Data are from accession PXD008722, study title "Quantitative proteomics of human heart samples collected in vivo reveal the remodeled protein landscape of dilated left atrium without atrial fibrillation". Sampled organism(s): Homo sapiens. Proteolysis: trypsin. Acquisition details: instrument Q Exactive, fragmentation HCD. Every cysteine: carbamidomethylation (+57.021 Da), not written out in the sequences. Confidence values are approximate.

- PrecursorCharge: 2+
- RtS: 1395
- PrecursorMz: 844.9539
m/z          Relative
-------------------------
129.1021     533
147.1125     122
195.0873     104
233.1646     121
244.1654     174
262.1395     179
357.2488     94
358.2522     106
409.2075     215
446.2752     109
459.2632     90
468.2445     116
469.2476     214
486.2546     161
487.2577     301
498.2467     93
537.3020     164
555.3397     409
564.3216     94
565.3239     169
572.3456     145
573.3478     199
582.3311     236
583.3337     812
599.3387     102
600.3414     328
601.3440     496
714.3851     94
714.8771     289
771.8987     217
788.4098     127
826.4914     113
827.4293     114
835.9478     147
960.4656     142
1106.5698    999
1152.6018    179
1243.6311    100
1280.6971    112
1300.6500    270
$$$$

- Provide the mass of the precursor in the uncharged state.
  The neutral mass is 1687.893 Da, from (m/z − 1.00728) × 2.

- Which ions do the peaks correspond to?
  129.1021	y1-H2O
147.1125	y1
195.0873	int GH
233.1646	a2
262.1395	y2
409.2075	y3
446.2752	b4
537.3020	y4
555.3397	a5
565.3239	b5-H2O
583.3337	b5
714.3851	b12²⁺
714.8771	y12²⁺
771.8987	b13²⁺
788.4098	y13²⁺
835.9478	precursor-H2O²⁺
1106.5698	y9
1152.6018	b10
1243.6311	y10
1280.6971	b11
1300.6500	y11

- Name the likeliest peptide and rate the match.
  LFKGHPETLEKFDK
Estimated confidence: confident
Next best: none close

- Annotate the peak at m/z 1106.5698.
  The peak at m/z 1106.5698 is y9: the last 9 residues (PETLEKFDK), charge 1+.

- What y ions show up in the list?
  y1, y2, y3, y4, y9, y10, y11, y12 and y13.

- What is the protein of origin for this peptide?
  Myoglobin (MB, P02144), residues 33 to 46.

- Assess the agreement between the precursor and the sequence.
  Since the calculated m/z is 844.9540, the error works out to -0.1 ppm.